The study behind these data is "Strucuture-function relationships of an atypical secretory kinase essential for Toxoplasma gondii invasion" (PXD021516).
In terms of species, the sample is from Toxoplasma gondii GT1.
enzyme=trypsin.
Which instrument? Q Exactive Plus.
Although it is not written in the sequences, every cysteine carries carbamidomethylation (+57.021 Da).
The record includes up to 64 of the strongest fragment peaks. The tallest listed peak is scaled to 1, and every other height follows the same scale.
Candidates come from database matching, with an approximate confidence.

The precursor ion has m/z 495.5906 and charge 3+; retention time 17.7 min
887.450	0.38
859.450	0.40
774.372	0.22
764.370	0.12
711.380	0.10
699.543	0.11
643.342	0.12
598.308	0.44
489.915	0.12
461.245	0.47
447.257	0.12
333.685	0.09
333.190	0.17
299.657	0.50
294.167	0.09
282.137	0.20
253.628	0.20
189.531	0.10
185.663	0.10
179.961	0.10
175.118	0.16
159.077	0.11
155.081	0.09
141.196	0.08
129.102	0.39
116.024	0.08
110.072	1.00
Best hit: SSRPTASSLHQASR
Est. probability: 90%
Modifications: none; Theoretical neutral mass: 1483.7492 Da; Precursor error: +0.6 ppm; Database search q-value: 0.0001; From protein: Uncharacterized protein (TGGT1_247300, S7V0Z5); Protein positions: 126-139; Organism: Toxoplasma gondii
Peak annotations: imm H at 110.072 | int. AS at 159.077 | y1 at 175.118 | y5++ at 299.657 | y3 at 333.190 | y4 at 461.245 | precursor-NH3+++ at 489.915 | y5 at 598.308 | y6 at 711.380 | b8 at 774.372 | b9 at 887.450